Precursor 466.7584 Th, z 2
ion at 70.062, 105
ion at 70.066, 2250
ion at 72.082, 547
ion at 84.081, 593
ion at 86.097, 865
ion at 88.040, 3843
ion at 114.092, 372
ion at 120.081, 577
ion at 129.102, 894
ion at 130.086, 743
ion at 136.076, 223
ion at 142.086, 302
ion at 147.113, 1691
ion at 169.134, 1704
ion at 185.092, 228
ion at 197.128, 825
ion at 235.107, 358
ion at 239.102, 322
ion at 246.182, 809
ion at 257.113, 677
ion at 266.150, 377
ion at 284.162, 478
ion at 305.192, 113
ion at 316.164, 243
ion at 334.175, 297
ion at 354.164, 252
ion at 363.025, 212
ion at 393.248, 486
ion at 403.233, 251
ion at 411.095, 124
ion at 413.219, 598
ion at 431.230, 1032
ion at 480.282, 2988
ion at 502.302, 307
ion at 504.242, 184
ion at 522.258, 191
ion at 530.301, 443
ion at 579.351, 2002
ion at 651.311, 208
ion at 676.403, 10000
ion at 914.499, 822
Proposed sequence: (fo)-LDPVSFVK
Assignment confidence: fairly confident
Lower-ranked matches: -
Modified residues: formylation on the N-terminus
Elemental formula: C44H69N9O13
Calculated monoisotopic mass: 931.5015 Da
Error: +0.8 ppm
Share of listed intensity explained: 91%
Backbone bonds with an ion: 7 of 7
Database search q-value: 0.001
Protein match: Mitochondrial outer membrane protein porin (SMACR_05582, A0A8S8ZFN7)
Location: 227-234
Protein's organism: Sordaria macrospora
Precursor neutral mass: 931.502 Da
Order not shown by the fragments: none
Peak labels:
70.066	immonium P
72.082	immonium V
84.081	immonium K-NH3
86.097	immonium L/I
88.040	immonium D
114.092	a1
120.081	immonium F
129.102	y1-H2O
130.086	y1-NH3
142.086	b1
147.113	y1
169.134	internal-PV-CO
197.128	internal-PV
235.107	internal-SF
239.102	b2-H2O
246.182	y2
257.113	b2
266.150	internal-PVS-H2O
284.162	internal-PVS
316.164	internal-VSF-H2O
334.175	internal-VSF
354.164	b3
393.248	y3
431.230	internal-PVSF
480.282	y4
522.258	b5-H2O
530.301	internal-PVSFV
579.351	y5
676.403	y6

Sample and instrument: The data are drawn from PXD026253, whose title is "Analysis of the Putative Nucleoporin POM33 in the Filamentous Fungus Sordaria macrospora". Sample from Sordaria macrospora. Mycelium grown 3 d in liquid BMM; anti-TagRFP-T immunoprecipitation on Protein G Dynabeads; SDS-PAGE, lanes cut into 4 pieces, tryptic in-gel digestion, C18 StageTips; nanoLC C18 94 min gradient, Q Exactive HF, top10 HCD DDA; MaxQuant LFQ. Enzyme used for proteolysis: trypsin. These spectra were measured on Q Exactive HF. Fragment peaks have been charge-reduced to 1+ wherever their charge could be determined.